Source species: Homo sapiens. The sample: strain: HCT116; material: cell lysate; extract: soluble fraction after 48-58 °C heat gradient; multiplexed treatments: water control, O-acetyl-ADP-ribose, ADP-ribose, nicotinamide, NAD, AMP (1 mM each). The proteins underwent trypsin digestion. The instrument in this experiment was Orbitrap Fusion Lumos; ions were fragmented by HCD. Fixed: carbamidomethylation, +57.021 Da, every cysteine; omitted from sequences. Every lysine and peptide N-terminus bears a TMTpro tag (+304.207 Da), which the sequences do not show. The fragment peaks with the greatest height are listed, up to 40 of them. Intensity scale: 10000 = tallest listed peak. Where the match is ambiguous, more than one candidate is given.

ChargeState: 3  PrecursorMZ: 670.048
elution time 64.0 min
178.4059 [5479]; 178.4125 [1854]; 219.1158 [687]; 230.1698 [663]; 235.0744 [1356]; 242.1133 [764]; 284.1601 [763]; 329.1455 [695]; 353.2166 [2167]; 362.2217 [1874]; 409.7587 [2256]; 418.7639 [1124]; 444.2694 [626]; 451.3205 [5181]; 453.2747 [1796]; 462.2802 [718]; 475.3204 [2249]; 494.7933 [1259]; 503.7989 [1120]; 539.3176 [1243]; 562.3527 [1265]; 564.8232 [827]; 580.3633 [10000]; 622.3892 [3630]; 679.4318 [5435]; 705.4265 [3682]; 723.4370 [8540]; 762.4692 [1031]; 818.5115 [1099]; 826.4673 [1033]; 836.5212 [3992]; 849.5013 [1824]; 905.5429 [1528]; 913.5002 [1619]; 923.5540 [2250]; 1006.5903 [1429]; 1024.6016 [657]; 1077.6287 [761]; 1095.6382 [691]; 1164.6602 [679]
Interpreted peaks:
  451.3205 y1
  580.3633 y2
  679.4318 y3
  826.4673 y4
  913.5002 y5
  475.3204 b2
  622.3892 b3
  723.4370 b4
  836.5212 b5
  923.5540 b6
  1024.6016 b7
  1095.6382 b8
  562.3527 y2-18
  762.4692 y4-64
  849.5013 y5-64
  705.4265 b4-18
  818.5115 b5-18
  905.5429 b6-18
  1006.5903 b7-18
  1077.6287 b8-18
  1164.6602 b9-18
  235.0744 int(SM(+15.99))
Match: GIFTISTASM(+15.99)VEK
ID confidence: 99%
Modified residues: oxidation on M10 | Elemental formula: C77[13C]14H152N16[15N]4O27S | Intensity explained: 70% | Backbone bonds with an ion: 11 of 12 | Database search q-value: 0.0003 | Source protein: Heat shock protein 105 kDa (HSPH1, Q92598) | Species: Homo sapiens | Residues the ladder does not order: G1-I2